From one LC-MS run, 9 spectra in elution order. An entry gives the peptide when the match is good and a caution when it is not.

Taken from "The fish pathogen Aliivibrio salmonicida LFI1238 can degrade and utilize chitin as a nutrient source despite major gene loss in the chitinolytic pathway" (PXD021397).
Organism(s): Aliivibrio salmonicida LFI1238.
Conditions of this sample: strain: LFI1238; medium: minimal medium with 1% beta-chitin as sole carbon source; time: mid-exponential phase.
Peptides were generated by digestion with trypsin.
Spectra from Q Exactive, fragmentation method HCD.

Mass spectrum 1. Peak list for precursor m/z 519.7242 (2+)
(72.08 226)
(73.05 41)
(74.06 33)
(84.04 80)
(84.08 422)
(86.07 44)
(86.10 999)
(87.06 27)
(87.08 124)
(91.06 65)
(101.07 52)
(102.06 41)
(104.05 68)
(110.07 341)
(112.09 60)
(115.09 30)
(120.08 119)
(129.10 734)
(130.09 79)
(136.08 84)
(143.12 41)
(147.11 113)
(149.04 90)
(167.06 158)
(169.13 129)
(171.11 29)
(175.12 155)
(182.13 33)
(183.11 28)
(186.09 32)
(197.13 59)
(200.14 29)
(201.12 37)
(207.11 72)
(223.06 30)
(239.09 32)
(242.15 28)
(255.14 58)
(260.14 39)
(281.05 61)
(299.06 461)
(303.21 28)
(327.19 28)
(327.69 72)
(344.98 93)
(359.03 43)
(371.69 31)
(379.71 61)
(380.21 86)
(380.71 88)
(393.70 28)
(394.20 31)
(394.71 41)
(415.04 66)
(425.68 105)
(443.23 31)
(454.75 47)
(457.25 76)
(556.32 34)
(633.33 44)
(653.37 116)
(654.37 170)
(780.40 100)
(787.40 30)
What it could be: no reliable match

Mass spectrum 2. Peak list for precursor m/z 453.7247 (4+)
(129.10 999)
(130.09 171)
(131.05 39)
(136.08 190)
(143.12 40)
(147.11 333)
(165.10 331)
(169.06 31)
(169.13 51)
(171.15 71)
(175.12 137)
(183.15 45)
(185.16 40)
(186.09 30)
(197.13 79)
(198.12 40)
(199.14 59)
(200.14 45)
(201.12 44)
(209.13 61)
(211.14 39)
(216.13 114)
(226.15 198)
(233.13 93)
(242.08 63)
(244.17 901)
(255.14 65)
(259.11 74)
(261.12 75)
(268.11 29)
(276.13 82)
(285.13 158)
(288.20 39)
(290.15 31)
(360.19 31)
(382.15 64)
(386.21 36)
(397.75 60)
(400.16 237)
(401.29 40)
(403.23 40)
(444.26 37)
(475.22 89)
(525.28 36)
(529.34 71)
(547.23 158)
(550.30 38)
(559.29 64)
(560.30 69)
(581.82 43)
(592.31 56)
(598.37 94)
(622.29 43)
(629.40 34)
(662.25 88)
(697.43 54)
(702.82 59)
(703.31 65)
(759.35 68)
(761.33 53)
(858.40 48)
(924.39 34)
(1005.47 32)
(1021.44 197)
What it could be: no confident match

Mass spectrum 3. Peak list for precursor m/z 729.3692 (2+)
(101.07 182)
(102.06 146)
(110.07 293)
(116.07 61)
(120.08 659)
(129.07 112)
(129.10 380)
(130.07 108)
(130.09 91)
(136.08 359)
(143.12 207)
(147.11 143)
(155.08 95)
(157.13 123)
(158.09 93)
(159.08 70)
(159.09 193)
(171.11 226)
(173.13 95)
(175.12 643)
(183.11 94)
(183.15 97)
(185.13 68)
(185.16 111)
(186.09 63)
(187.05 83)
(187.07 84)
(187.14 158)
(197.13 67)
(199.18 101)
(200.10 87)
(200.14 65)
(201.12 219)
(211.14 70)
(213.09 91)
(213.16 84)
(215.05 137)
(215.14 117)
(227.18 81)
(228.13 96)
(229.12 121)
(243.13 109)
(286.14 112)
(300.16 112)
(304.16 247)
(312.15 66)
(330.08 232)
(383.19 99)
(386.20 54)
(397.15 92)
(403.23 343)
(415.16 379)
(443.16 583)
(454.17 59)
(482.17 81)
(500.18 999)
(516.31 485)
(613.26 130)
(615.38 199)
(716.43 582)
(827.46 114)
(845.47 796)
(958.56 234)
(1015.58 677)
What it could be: unassigned

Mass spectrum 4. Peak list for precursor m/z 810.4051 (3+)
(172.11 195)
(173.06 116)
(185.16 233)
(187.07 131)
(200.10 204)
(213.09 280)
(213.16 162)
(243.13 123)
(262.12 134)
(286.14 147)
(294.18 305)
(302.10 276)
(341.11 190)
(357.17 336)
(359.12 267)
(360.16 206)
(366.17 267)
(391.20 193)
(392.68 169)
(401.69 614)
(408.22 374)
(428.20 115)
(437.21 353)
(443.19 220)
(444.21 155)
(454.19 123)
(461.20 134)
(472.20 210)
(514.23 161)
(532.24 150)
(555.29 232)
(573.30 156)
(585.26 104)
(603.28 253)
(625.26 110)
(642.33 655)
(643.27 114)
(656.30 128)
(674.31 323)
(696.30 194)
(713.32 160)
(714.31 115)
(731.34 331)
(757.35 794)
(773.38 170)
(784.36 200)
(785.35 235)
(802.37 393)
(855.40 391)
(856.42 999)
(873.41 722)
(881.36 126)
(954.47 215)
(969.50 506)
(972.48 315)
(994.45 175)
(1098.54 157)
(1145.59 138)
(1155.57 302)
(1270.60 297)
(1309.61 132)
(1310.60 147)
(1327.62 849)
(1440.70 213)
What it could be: no peptide assigned

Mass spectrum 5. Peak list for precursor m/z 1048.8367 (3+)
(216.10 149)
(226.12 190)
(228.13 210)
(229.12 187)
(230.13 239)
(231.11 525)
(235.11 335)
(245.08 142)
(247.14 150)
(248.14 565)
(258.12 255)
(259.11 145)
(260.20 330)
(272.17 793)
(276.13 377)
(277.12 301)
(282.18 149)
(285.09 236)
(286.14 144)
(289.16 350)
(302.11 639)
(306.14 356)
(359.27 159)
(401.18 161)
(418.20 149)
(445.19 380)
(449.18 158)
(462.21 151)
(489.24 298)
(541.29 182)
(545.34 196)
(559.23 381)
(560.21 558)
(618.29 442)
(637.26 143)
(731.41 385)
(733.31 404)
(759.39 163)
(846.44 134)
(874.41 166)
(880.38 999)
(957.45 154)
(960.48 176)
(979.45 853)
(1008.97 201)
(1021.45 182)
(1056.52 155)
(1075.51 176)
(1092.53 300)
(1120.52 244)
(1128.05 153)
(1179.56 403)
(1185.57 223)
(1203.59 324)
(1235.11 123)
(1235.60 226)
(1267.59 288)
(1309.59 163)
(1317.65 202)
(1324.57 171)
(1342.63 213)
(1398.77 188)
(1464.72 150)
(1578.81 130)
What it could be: no reliable match

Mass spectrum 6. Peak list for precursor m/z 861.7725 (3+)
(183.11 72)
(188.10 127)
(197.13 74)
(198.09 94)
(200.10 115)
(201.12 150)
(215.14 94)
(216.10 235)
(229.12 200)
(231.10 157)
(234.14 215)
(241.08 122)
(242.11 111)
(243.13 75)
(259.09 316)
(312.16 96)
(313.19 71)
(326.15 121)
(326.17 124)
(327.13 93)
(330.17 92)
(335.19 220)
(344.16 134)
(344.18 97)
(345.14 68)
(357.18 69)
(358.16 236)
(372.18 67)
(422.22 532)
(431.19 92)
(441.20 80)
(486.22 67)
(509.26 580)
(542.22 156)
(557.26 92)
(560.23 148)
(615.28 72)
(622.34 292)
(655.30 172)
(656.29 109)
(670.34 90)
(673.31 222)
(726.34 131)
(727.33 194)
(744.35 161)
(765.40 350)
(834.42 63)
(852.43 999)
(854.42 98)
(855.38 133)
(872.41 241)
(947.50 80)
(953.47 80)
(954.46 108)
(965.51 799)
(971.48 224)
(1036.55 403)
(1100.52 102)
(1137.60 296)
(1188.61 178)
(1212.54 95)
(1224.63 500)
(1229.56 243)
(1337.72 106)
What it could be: no confident match

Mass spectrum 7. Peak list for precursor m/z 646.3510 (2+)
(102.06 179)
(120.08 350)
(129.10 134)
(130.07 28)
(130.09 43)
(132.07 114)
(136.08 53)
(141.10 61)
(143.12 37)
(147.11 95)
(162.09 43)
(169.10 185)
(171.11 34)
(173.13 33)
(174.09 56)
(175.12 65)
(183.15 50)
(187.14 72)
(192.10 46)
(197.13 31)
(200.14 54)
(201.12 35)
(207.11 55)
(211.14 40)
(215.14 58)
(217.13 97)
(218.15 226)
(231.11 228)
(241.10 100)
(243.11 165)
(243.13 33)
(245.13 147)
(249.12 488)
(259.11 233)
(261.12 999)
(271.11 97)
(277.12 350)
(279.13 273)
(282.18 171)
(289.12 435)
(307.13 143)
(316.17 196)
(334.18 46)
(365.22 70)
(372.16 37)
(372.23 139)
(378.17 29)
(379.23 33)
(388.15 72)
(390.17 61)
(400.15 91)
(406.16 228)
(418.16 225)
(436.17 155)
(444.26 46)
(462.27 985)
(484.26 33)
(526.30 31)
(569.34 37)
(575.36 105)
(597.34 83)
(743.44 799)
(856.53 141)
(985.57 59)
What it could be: unidentified

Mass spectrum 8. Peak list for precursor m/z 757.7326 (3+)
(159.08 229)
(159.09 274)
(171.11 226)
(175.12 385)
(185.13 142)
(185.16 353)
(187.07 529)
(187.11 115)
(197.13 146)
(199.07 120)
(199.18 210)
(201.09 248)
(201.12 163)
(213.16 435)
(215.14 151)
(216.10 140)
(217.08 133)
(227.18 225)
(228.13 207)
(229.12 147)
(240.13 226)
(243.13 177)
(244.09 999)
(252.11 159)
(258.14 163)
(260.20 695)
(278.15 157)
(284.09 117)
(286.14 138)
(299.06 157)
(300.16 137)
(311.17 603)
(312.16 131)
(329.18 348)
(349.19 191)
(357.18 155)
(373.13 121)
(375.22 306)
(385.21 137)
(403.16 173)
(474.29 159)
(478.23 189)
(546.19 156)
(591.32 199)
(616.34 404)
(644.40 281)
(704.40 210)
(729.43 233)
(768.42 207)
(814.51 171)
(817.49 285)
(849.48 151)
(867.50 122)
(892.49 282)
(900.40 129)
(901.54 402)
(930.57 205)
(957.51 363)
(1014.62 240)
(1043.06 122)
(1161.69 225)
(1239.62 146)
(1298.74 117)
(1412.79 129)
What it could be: no reliable match

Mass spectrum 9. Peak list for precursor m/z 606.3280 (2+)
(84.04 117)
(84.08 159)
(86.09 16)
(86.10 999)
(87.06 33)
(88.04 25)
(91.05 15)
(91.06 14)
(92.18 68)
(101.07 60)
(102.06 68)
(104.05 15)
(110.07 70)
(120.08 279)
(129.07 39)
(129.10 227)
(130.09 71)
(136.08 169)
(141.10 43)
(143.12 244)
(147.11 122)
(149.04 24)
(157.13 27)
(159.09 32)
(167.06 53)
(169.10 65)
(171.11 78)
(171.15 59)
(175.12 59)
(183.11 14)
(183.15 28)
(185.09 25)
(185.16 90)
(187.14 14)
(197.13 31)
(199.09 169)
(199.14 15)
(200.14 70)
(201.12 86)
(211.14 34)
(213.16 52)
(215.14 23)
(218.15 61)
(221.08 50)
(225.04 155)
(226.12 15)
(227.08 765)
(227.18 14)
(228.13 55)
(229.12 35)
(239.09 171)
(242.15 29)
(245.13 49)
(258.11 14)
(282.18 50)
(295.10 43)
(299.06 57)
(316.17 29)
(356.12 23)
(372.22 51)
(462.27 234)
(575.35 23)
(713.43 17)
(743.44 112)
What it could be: unidentified